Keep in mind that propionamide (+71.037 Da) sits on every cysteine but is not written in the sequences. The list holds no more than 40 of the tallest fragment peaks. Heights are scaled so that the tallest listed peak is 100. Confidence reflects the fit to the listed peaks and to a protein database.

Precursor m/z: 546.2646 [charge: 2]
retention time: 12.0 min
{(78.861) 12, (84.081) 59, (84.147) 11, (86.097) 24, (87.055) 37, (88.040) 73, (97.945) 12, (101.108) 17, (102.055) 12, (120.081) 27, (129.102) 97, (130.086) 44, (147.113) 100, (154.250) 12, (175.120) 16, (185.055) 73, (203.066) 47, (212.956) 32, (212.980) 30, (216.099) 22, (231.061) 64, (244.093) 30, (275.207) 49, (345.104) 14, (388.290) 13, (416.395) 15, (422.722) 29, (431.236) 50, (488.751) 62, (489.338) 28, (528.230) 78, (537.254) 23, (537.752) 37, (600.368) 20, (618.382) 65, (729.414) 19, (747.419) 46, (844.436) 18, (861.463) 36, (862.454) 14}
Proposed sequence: DDNEETIKK, 99%
Molecular formula: C44H74N12O20
Calculated mass: 1090.5142 Da
Intensity explained: 77%
Backbone bonds with an ion: 8 of 8
Protein match: Adenylate kinase isoenzyme 1 (AK1, P00570)
Position in protein: 140-148
Organism: Bos taurus
Measured neutral mass: 1090.515 Da
Peptide ends: one end was not made by the enzyme
Ions assigned:
mz,ion
84.081,imm. K-NH3
86.097,imm. L/I
87.055,imm. N
88.040,a1
101.108,imm. K
102.055,imm. E
129.102,y1-H2O
130.086,y1-NH3
147.113,y1
203.066,a2
216.099,int(NE-CO)
231.061,b2
244.093,int(NE)
275.207,y2
345.104,b3
388.290,y3
422.722,y7-NH3²⁺
431.236,y7²⁺
488.751,y8²⁺
489.338,y4
537.254,precursor-H2O²⁺
537.752,precursor-NH3²⁺
600.368,y5-H2O
618.382,y5
729.414,y6-H2O
747.419,y6
844.436,y7-NH3
861.463,y7

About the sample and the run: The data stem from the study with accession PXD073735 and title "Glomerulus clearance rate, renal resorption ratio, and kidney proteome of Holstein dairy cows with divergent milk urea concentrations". Material from Bos taurus was analysed. Experimental condition: strain: German Holstein; material: kidney cortex and medulla; medium: total mixed ration, 15% crude protein. Protease: trypsin. The measurements were made on Q Exactive HF.